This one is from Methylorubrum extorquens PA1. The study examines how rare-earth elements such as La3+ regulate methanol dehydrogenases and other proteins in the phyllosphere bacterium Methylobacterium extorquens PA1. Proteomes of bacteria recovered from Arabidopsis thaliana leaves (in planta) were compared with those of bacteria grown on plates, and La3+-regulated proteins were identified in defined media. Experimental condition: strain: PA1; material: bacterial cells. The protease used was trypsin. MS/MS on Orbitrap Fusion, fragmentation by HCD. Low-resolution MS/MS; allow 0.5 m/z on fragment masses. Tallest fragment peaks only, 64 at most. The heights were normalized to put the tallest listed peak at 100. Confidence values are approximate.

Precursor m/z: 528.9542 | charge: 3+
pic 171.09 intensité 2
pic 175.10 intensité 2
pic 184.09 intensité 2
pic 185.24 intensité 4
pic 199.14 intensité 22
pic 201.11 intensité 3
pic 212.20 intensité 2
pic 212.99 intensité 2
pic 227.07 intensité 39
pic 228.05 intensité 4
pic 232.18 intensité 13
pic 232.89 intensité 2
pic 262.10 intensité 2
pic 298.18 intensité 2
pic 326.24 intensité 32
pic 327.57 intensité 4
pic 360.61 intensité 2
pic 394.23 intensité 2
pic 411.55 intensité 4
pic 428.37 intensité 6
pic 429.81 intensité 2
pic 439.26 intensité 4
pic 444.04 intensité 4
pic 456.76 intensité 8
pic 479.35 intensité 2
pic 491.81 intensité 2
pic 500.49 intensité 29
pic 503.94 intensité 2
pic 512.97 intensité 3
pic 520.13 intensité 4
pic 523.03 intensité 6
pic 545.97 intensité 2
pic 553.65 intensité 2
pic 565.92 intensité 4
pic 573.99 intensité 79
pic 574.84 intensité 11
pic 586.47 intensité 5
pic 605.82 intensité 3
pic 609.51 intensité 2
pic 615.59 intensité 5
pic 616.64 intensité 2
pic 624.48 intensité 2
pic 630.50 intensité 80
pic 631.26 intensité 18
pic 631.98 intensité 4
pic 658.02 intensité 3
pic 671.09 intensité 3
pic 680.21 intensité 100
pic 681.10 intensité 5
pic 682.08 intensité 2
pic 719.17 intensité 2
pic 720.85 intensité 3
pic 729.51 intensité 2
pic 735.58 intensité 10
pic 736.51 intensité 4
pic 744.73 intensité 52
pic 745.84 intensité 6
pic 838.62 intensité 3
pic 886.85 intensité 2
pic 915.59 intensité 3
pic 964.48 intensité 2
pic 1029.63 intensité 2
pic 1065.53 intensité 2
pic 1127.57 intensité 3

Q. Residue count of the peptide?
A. A total of 15 residues.

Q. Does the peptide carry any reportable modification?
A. Modifications to report: none.

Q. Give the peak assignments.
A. y(13)++ at 680.21, y(5) or y(12)++ at 630.50, y(11)++ at 573.99, y(14)++ at 744.73, b(2) at 227.07, b(3) at 326.24, y(10)++ at 500.49, a(2) at 199.14, y(2) at 232.18, y(14)-H2O++ at 735.58, y(9)++ at 456.76, y(8)++ at 428.37, b(5) at 586.47, b(4) at 439.26, y(1) at 175.10

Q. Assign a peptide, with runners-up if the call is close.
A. PEVIFSGPAGRLEGR - 99%

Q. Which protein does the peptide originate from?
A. Alpha/beta hydrolase (BK022_24635, A0A1S1NVF0), residues 2 to 16.

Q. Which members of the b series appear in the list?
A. b2, b3, b4 and b5.